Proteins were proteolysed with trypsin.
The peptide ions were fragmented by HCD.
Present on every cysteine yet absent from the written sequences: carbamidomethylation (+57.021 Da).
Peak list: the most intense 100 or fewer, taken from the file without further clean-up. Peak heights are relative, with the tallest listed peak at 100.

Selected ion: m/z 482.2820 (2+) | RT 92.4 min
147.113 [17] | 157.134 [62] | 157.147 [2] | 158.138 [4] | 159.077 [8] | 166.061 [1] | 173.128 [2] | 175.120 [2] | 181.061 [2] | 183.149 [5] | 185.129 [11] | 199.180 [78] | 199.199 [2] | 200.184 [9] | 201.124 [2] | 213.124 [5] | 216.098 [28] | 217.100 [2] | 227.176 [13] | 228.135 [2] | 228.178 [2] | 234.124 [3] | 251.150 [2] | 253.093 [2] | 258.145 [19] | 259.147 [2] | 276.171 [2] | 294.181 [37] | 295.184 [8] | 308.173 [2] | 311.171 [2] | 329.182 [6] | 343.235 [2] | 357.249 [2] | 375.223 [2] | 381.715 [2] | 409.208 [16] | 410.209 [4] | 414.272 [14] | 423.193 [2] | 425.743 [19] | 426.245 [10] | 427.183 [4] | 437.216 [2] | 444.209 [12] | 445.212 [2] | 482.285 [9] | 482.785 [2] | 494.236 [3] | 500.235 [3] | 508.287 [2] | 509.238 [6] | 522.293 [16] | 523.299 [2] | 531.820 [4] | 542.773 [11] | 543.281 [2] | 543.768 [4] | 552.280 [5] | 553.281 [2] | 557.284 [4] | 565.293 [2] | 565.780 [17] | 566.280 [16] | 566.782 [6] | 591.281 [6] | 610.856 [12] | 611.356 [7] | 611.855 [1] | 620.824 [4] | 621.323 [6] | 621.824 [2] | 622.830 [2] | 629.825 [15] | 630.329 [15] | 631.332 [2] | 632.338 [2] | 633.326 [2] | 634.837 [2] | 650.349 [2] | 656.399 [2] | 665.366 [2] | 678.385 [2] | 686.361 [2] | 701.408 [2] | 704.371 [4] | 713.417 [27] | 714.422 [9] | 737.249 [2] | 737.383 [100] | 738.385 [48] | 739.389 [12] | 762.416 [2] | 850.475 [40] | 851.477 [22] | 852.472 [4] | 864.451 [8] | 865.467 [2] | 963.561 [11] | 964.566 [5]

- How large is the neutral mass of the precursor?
  962.549 Da, i.e. (m/z − 1.00728) × 2.

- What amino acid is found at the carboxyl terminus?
  The residue is lysine (K).

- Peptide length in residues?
  The peptide is 8 residues long.

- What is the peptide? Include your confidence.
  LISQLDFK, highly likely, 90%

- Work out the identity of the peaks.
  147.11: y1, 294.18: y2, 409.21: y3, 522.29: y4, 650.35: y5, 737.38: y6, 850.48: y7, 425.74: y7(2+), 227.18: b2, 276.17: y2-18, 632.34: y5-18, 633.33: y5-17, 199.18: a2, 173.13: internal-IS-28, 201.12: internal-IS, 216.10: internal-SQ, 311.17: internal-ISQ-18, 329.18: internal-ISQ, 444.21: internal-SQLD, 200.18: a2+i, 217.10: internal-SQ+i, 228.18: b2+i, 295.18: y2+i, 410.21: y3+i, 426.25: y7(2+)+i, 445.21: internal-SQLD+i, 523.30: y4+i, 738.39: y6+i, 739.39: y6+2i, 851.48: y7+i

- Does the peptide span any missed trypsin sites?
  The peptide contains none.

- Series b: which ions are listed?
  b2.

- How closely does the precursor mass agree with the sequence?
  Calculated m/z 482.2791 implies an error of +6.0 ppm.